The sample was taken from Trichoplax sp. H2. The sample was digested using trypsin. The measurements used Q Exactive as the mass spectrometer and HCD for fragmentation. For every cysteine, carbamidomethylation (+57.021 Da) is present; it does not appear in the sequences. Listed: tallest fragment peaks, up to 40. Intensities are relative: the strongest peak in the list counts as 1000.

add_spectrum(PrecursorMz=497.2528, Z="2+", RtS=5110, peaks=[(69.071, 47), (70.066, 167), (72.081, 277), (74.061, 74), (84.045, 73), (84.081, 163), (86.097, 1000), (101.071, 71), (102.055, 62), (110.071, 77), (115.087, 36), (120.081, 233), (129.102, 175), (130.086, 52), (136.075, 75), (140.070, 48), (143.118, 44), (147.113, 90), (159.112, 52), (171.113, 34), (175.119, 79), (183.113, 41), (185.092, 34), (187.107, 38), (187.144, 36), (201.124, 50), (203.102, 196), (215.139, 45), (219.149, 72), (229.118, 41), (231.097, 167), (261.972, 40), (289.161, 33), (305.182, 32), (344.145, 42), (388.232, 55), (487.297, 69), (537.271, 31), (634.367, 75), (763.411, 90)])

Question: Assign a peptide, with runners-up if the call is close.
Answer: TEEFVVNR
How sure: firm
Runners-up: nothing close

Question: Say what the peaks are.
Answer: 72.081 [imm V] | 74.061 [a1] | 84.045 [imm E-H2O] | 102.055 [imm E] | 120.081 [imm F] | 175.119 [y1] | 203.102 [a2] | 231.097 [b2] | 289.161 [y2] | 388.232 [y3] | 487.297 [y4] | 634.367 [y5] | 763.411 [y6]

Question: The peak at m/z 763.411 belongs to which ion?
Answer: Assignment for m/z 763.411: y6, i.e. the last 6 residues (EFVVNR), charge 1+.

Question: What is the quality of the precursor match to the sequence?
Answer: Taking 497.2536 as the calculated m/z, the error equals -1.7 ppm.

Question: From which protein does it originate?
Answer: tRNA-binding domain-containing protein (TRIADDRAFT_56472, B3RY85, Trichoplax adhaerens), residues 190 to 197.